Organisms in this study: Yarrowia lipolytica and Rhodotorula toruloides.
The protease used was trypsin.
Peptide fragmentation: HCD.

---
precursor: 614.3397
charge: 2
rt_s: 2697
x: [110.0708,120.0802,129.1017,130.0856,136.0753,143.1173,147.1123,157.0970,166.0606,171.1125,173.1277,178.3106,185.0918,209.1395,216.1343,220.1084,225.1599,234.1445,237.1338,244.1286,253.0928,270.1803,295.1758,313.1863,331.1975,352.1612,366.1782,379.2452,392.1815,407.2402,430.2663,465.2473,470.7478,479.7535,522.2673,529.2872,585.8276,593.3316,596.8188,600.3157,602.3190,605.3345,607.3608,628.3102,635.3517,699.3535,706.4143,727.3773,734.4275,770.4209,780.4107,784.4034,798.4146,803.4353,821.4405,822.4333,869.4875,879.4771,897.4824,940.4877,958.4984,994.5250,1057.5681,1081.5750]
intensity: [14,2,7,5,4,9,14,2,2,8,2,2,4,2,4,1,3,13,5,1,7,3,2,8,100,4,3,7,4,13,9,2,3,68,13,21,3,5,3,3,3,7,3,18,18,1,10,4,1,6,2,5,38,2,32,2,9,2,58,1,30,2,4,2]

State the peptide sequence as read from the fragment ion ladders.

Neutral precursor mass: 1226.665 Da, from m/z 614.3397 at charge 2+.

y series | from C-terminus | start H2O + H+ (19.018):
y1 147.1123: +128.0945 = K
y2 234.1445: +87.0322 = S
y3 331.1975: +97.0530 = P
y4 430.2663: +99.0688 = V
y5 593.3316: +163.0653 = Y
y6 706.4143: +113.0827 = L/I
y7 821.4405: +115.0262 = D
y8 958.4984: +137.0579 = H
y9 1057.5681: +99.0697 = V
Remaining mass between the last y ion and MH+: 170.10 = a gap that may be A + V, or G + L/I (this step gives no order)

b ions: N-terminus first, starting mass one proton (1.007):
b2 171.1125: +170.1052 = a gap that may be A + V, or G + L/I (this step gives no order)
b3 270.1803: +99.0678 = V
b4 407.2402: +137.0599 = H
b5 522.2673: +115.0271 = D
b6 635.3517: +113.0844 = L/I
b7 798.4146: +163.0629 = Y
b8 897.4824: +99.0678 = V
b10 1081.5750: +184.0926 = a gap that may be P + S (this step gives no order)
Final b -> MH+ less water: 128.09 = K

The steps fix [170.1052 Da]VHDLYVPSK, where a mass stands for residues that they leave open. Any L could be I.

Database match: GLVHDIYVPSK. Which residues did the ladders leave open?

GL accounts for the 170.1052 gap (calc. 170.106).
Whole peptide: calculated 1226.666 Da, measured 1226.665.

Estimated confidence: high, 99%
Identified fragments: 331.1975 [y3], 479.7535 [y8^2], 897.4824 [b8], 798.4146 [b7], 821.4405 [y7], 958.4984 [y8], 529.2872 [y9^2], 635.3517 [b6], 110.0708 [imm(H)], 147.1123 [y1], 522.2673 [b5], 234.1445 [y2], 407.2402 [b4], 706.4143 [y6], 143.1173 [a2], 869.4875 [a8], 430.2663 [y4], 171.1125 [b2], 313.1863 [y3-H2O], 253.0928 [int(HD)], 379.2452 [a4], 605.3345 [precursor-H2O^2], 129.1017 [y1-H2O], 770.4209 [a7], 593.3316 [y5], 130.0856 [y1-NH3], 237.1338 [int(VH)], 185.0918 [int(PS)], 136.0753 [imm(Y)], 1057.5681 [y9], 352.1612 [int(VHD)], 392.1815 [int(DIY)], 216.1343 [y2-H2O], 607.3608 [a6], 366.1782 [int(HDI)], 270.1803 [b3], 470.7478 [y8-H2O^2], 585.8276 [y10^2], 465.2473 [int(LVHD)], 209.1395 [int(VH-CO)], 1081.5750 [b10], 157.0970 [int(PS-CO)], 879.4771 [b8-H2O], 780.4107 [b7-H2O], 803.4353 [y7-H2O], 940.4877 [y8-H2O]